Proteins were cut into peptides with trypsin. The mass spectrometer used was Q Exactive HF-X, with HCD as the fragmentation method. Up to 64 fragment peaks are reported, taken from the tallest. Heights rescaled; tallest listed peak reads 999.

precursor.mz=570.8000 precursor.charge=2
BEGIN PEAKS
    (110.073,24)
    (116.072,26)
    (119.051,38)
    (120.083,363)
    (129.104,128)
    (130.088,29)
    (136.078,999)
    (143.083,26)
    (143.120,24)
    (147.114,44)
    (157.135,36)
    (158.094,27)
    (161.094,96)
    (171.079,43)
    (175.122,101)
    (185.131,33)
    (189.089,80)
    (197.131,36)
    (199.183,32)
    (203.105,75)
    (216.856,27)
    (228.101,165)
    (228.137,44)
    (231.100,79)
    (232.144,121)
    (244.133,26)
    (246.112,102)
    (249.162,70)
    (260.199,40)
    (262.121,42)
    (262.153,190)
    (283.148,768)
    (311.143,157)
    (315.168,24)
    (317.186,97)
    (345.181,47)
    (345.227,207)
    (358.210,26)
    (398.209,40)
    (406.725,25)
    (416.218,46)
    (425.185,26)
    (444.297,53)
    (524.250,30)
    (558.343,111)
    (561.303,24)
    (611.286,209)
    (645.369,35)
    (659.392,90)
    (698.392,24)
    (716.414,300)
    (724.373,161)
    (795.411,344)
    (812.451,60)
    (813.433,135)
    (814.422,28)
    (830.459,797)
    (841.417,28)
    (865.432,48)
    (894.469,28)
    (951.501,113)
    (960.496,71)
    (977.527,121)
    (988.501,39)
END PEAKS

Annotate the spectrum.
175.122,y1
232.144,y2
345.227,y3
444.297,y4
558.343,y5
659.392,y6
716.414,y7
830.459,y8
977.527,y9
311.143,b2
425.185,b3
158.094,y1-NH3
812.451,y8-H2O
813.433,y8-NH3
406.725,y8-H2O(2+)
960.496,y9-NH3
283.148,a2
262.121,internal FN
315.168,internal TNV
120.083,imm F
136.078,imm Y

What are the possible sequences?
YFNGTNVLGR
Confidence: 99%
Likely interfering peptide: TSGVAISFDSR, 2+, precursor 570.30. Ions: b2 189.089, b3 246.112, y2 262.153, b4 345.181, b5 416.218, y4 524.250, y5 611.286, y6 724.373, y7 795.411, y9 951.501